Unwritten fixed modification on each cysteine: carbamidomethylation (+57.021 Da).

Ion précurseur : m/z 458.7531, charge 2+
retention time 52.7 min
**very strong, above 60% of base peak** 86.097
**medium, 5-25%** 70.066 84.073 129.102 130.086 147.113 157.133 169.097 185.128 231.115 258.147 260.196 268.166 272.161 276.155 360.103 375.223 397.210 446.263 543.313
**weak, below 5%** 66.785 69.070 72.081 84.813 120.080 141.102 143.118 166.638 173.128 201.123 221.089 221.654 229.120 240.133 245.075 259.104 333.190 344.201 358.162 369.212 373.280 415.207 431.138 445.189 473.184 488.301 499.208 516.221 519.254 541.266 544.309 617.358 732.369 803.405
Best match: LADEDLLK
Estimated confidence: about even, 50%
Next best: LADEDLIK, about even, 50%
The I/L forms fit the peaks equally well.
Neutral mass: 915.492 Da
Peak annotations for the first candidate: 86.097 immonium L/I, 157.133 a2, 360.103 DED internal, 147.113 y1, 272.161 a3, 129.102 y1-H2O, 130.086 y1-NH3, 260.196 y2, 185.128 b2, 473.184 DEDL internal, 245.075 DE internal, 732.369 y6, 373.280 y3, 431.138 ADED internal, 229.120 DL internal, 803.405 y7, 201.123 DL-CO internal, 617.358 y5, 488.301 y4, 358.162 EDL internal

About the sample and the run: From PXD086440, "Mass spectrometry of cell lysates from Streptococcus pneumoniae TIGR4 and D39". The study covers Streptococcus pneumoniae TIGR4 and Streptococcus pneumoniae D39. Sample details: strain: D39; genotype: wild type; material: cell lysate; extract: size-exclusion fractions 4-5, >10 kDa, SDS-PAGE band. Protein digestion was performed with trypsin. Data acquired on Q Exactive HF.